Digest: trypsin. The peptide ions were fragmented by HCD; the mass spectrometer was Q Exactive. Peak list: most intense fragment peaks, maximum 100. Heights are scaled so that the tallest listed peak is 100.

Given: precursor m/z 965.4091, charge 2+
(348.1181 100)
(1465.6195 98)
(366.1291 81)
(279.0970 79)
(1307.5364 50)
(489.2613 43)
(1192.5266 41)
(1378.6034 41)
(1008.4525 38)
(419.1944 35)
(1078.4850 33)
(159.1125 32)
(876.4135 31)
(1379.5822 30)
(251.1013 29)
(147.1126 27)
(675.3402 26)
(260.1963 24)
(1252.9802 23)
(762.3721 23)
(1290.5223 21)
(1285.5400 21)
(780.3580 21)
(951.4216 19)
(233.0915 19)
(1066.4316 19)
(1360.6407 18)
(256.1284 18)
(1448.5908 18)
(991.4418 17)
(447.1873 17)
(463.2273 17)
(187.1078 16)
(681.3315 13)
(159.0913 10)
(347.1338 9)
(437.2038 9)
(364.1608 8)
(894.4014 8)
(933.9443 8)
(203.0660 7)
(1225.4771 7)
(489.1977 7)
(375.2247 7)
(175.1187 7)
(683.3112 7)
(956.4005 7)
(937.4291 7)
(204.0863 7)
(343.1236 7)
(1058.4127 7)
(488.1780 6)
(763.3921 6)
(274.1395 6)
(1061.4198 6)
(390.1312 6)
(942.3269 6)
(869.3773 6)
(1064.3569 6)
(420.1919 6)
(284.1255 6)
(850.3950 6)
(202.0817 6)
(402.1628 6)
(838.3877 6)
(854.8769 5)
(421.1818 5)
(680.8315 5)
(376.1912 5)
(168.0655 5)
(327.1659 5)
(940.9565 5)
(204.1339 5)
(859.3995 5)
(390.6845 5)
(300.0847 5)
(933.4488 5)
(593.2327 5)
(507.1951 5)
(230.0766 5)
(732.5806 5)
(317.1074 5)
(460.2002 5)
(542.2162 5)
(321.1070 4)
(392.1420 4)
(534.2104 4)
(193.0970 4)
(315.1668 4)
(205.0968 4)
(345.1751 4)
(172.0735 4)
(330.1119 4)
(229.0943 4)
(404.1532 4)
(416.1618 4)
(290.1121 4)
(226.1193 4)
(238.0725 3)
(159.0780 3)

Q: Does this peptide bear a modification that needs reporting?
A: No.

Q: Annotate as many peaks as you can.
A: [(147.1126, "y1"), (260.1963, "y2"), (375.2247, "y3"), (489.2613, "y4"), (675.3402, "y5"), (762.3721, "y6"), (876.4135, "y7"), (991.4418, "y8"), (1078.4850, "y9"), (1192.5266, "y10"), (1307.5364, "y11"), (1378.6034, "y12"), (1465.6195, "y13"), (279.0970, "b2"), (366.1291, "b3"), (859.3995, "y7-17"), (1290.5223, "y11-17"), (1448.5908, "y13-17"), (348.1181, "b3-18"), (447.1873, "b4-18"), (534.2104, "b5-18"), (251.1013, "a2"), (956.4005, "precursor-18^2+"), (159.0780, "SA internal"), (159.1125, "SV-28 internal"), (187.1078, "SV internal"), (202.0817, "NS internal"), (203.0660, "DS internal"), (230.0766, "DN internal"), (256.1284, "SVS-18 internal"), (274.1395, "SVS internal"), (317.1074, "DNS internal"), (345.1751, "SVSA internal"), (159.0913, "imm W")]

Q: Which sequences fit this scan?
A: YDSVSADNSDNSWNDIK
P(correct): 99%

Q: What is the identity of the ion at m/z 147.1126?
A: The signal at m/z 147.1126 corresponds to y1, namely the last residue (K), charge 1+.